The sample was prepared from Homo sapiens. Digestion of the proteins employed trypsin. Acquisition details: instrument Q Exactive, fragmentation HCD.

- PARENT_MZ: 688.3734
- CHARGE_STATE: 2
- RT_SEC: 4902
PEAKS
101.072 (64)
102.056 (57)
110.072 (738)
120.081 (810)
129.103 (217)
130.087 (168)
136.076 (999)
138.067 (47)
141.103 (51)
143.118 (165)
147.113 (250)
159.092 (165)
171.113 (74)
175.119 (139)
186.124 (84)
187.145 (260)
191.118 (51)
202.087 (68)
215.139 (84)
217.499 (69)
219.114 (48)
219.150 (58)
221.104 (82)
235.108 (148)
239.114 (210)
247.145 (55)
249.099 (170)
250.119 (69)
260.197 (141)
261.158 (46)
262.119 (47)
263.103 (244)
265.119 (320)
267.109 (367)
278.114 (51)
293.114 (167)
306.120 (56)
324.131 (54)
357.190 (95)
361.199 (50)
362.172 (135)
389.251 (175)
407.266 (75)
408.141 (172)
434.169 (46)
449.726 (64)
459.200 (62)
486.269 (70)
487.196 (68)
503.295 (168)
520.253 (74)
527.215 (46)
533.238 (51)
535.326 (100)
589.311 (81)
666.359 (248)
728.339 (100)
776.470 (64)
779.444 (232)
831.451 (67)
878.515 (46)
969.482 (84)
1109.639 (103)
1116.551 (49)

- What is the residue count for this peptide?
  13 residues long.

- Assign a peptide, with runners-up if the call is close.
  HEGYLGAIGAFLK 99%

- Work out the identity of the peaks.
  - 102.056: imm(E)
- 110.072: imm(H)
- 120.081: imm(F)
- 129.103: y1-H2O
- 130.087: y1-NH3
- 136.076: imm(Y)
- 143.118: int(LG-CO)
- 147.113: y1
- 171.113: int(LG)
- 191.118: int(AF-CO)
- 219.114: int(AF)
- 239.114: a2
- 249.099: b2-H2O
- 260.197: y2
- 267.109: b2
- 306.120: b3-H2O
- 324.131: b3
- 407.266: y3
- 449.726: b9++
- 459.200: a4
- 487.196: b4
- 535.326: y5
- 728.339: b7
- 776.470: y8
- 969.482: b10
- 1109.639: y11
- 1116.551: b11

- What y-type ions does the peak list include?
  y1, y2, y3, y5, y8 and y11.